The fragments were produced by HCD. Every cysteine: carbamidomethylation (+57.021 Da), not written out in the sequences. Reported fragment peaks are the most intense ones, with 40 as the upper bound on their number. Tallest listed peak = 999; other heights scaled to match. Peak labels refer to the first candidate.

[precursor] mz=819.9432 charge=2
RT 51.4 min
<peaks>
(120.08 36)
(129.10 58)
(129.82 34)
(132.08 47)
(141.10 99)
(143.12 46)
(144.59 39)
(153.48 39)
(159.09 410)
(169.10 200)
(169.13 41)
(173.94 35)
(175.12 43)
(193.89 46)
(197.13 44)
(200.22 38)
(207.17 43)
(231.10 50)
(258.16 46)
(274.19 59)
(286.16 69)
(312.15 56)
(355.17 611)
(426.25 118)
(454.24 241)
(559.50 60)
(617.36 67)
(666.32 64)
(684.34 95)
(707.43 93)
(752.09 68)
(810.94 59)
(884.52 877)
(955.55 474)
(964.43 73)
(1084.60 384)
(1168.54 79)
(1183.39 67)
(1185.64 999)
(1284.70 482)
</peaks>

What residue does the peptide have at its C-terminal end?
That is arginine (R).

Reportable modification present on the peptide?
No reportable modification.

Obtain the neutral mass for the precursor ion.
(m/z − 1.00728) × 2 = 1637.872 Da.

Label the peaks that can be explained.
m/z 175.12: y1 +R
m/z 274.19: y2 +V
m/z 617.36: y5 +TLE
m/z 884.52: y8 +PVA
m/z 955.55: y9 +A
m/z 1084.60: y10 +E
m/z 1185.64: y11 +T
m/z 1284.70: y12 +V
m/z 169.10: b2 +PA
m/z 355.17: b3 +W
m/z 454.24: b4 +V
m/z 684.34: b6 +TE
m/z 666.32: b6-H2O
m/z 141.10: a2
m/z 426.25: a4
m/z 810.94: prec-H2O(2+)
m/z 169.13: int. PV-CO
m/z 197.13: int. PV
m/z 231.10: int. TE
m/z 258.16: int. WV-CO
m/z 286.16: int. WV
m/z 159.09: W immonium

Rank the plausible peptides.
1) PAWVTEAPVATLEVR | 0.99

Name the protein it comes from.
tRNA (adenine(37)-N6)-methyltransferase (TRMO, Q9BU70), residues 326 to 340.

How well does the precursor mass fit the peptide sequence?
The mass error is -3.6 ppm, as the calculated m/z is 819.9461.